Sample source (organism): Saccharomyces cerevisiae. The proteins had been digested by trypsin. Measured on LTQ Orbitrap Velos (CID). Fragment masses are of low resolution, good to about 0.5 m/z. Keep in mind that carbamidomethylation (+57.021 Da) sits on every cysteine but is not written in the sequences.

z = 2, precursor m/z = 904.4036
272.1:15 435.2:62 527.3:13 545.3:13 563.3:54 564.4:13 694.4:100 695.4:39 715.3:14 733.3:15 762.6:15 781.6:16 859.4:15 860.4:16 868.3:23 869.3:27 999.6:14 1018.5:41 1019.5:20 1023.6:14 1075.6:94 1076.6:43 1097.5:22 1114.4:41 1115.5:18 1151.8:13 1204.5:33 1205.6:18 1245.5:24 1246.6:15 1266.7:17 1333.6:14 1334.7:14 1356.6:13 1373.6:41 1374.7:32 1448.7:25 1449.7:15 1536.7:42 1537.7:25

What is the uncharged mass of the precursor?
Result 1806.793 Da; calc: (m/z − 1.00728) × 2.

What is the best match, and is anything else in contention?
DMIDEEGNPIMQYPR
ID confidence: 0.98
Other candidates: nothing close

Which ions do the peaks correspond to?
272.1 (y2) | 435.2 (y3) | 563.3 (y4) | 694.4 (y5) | 1018.5 (y8) | 1075.6 (y9) | 1204.5 (y10) | 1333.6 (y11) | 1448.7 (y12) | 781.6 (y13^2+) | 733.3 (b6) | 1114.4 (b10) | 1245.5 (b11) | 1373.6 (b12) | 1536.7 (b13) | 545.3 (y4-H2O) | 715.3 (b6-H2O) | 1097.5 (b10-NH3) | 1356.6 (b12-NH3) | 564.4 (y4 isotope) | 695.4 (y5 isotope) | 1019.5 (y8 isotope) | 1076.6 (y9 isotope) | 1115.5 (b10 isotope) | 1205.6 (y10 isotope) | 1246.6 (b11 isotope) | 1334.7 (y11 isotope) | 1374.7 (b12 isotope) | 1449.7 (y12 isotope) | 1537.7 (b13 isotope)

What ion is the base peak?
You are looking at y5 at m/z 694.4, which corresponds to the last 5 residues (MQYPR), charge 1+.